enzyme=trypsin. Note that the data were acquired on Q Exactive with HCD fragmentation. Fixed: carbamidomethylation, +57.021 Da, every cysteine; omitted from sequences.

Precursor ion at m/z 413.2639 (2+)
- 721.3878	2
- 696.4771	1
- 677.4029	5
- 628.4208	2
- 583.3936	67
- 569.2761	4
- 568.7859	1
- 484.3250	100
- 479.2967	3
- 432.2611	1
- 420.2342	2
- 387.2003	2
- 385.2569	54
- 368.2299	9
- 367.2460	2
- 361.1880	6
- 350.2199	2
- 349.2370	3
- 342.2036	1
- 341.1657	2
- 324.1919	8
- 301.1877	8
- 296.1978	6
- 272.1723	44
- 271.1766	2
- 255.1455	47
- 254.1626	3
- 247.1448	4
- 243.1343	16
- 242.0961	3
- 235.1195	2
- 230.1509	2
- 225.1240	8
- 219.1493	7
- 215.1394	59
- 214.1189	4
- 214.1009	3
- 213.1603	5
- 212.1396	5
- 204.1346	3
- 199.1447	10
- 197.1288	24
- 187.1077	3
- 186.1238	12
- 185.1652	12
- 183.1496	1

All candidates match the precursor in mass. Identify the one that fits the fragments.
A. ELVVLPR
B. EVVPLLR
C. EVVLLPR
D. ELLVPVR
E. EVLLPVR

Answer: A (ELVVLPR).

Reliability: 99%
Ion assignments:
- y2 +PR, 272.1723
- y3 +L, 385.2569
- y4 +V, 484.3250
- y5 +V, 583.3936
- y6 +L, 696.4771
- b2 +EL, 243.1343
- b3 +V, 342.2036
- y2-H2O, 254.1626
- y2-NH3, 255.1455
- y3-H2O, 367.2460
- y3-NH3, 368.2299
- b2-H2O, 225.1240
- b3-H2O, 324.1919
- a2, 215.1394
- LV-CO internal, 185.1652
- VV internal, 199.1447
- LV internal, 213.1603